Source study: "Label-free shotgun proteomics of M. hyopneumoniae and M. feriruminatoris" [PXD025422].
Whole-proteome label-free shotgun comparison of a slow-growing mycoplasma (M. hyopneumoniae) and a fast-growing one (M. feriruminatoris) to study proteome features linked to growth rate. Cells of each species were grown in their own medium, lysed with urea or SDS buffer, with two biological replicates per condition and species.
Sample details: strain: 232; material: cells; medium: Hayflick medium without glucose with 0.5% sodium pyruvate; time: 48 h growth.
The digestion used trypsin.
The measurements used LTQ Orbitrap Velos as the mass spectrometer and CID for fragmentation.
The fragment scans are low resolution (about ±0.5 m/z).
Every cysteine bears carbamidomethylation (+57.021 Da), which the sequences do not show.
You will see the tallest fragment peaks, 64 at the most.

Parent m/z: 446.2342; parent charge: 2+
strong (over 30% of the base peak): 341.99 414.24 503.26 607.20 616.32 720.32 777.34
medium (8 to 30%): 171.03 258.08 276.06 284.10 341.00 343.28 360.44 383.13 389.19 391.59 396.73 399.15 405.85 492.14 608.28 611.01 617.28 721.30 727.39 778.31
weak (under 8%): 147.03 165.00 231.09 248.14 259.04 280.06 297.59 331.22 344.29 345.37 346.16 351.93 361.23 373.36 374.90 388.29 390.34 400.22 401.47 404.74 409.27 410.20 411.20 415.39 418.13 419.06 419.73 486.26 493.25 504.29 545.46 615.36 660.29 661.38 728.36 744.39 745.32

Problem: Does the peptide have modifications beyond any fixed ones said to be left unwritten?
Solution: Yes. Modification entry: oxidation on M1.

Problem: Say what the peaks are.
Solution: 147.03 y1; 248.14 a2; 258.08 b2-H2O or y2-H2O; 276.06 b2 or y2; 389.19 b3 or y3; 503.26 y4; 504.29 y4 M+1; 616.32 y5; 617.28 y5 M+1; 727.39 y6-NH3 or b6-H2O; 744.39 y6; 745.32 b6

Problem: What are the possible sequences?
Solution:
#1 M[Oxidation]QINLEK, probability 99%